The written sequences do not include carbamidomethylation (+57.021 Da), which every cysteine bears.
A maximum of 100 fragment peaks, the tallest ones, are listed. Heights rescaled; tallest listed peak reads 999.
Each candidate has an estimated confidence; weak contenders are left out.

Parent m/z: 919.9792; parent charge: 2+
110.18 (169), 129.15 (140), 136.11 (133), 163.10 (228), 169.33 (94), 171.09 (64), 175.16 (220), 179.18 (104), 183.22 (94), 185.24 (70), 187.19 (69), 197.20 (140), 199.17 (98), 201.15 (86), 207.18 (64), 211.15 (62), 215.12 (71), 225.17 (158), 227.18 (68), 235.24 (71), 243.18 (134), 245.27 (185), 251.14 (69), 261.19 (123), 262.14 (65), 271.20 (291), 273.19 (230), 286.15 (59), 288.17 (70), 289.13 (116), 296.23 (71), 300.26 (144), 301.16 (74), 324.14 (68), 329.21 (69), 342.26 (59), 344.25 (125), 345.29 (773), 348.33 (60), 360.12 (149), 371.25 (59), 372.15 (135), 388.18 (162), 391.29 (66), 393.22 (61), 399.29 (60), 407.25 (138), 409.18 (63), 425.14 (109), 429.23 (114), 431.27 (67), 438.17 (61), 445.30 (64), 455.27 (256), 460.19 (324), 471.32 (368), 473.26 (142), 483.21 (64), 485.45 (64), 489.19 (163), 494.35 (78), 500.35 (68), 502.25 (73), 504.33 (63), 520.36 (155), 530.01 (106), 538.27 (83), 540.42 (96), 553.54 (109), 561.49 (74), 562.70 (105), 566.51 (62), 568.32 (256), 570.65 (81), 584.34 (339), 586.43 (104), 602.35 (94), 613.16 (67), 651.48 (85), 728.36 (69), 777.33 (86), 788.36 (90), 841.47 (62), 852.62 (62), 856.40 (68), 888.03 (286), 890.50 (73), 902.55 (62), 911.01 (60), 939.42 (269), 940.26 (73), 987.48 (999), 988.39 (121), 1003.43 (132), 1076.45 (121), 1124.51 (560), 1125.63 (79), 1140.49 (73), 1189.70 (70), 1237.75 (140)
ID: [Acetyl]-M[Oxidation]VVTLIHPIAMDDGLR (probable)
Mods: acetylation on the N-terminus and oxidation on M1
Molecular formula: C80H135N21O24S2
Monoisotopic mass: 1837.9430 Da
Precursor mass error: +0.4 ppm
Order not shown by the fragments: M1-V2, A10-D12
Interpreted peaks: 987.48 y9 | 345.29 y3 | 1124.51 y10 | 471.32 b4-H2O | 584.34 b5-H2O | 460.19 y4 | 271.20 y2-NH3 or b2-H2O | 175.16 y1 | 110.18 immonium H | 489.19 b4 | 388.18 b3 | 360.12 a3 | 1237.75 y11 | 261.19 a2 | 988.39 y9 isotope | 289.13 b2 | 562.70 y10 2+ | 602.35 b5 | 777.33 y7 | 1125.63 y10 isotope | 494.35 y9 2+ | 890.50 y8 | 288.17 y2 | 911.01 parent-H2O 2+

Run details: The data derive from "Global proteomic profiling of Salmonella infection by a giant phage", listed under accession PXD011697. Experimental condition: organism: Salmonella enterica serovar Typhimurium; material: cells; medium: M9CA medium with glucose. The protease used was trypsin. Spectra were acquired on Orbitrap Fusion Lumos. MS2 resolution: low (0.5 m/z tolerance).